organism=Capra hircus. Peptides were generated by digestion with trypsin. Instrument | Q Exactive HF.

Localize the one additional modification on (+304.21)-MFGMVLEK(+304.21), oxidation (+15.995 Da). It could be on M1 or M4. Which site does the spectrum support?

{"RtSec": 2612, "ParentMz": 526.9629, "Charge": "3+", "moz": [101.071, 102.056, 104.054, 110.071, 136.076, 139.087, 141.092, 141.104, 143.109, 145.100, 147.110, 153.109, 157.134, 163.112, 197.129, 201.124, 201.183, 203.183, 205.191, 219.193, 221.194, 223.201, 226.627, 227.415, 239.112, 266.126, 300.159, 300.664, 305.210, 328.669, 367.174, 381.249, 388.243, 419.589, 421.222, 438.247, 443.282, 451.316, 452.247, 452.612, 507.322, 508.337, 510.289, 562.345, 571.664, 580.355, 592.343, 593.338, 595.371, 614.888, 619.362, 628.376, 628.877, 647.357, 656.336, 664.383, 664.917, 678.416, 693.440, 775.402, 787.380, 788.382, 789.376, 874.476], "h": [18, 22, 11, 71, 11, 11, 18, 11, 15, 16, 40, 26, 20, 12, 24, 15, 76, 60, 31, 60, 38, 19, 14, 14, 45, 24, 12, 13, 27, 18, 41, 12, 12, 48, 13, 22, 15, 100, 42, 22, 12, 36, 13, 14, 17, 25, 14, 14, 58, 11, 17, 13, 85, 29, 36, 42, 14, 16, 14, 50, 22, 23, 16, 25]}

The assignment to M1 agrees with b1 at 452.247 and b3 at 656.336, while the assignment to M4 does not. Answer: M1 ((+304.21)-M(+15.99)FGMVLEK(+304.21)).

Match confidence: secure
Assignments:
mz,ion
451.316,y1
452.247,b1
656.336,b3
305.210,intact tag
580.355,y2
787.380,b4
102.056,E immonium
562.345,y2-H2O
693.440,y3
388.243,y4-NH3^2
104.054,M immonium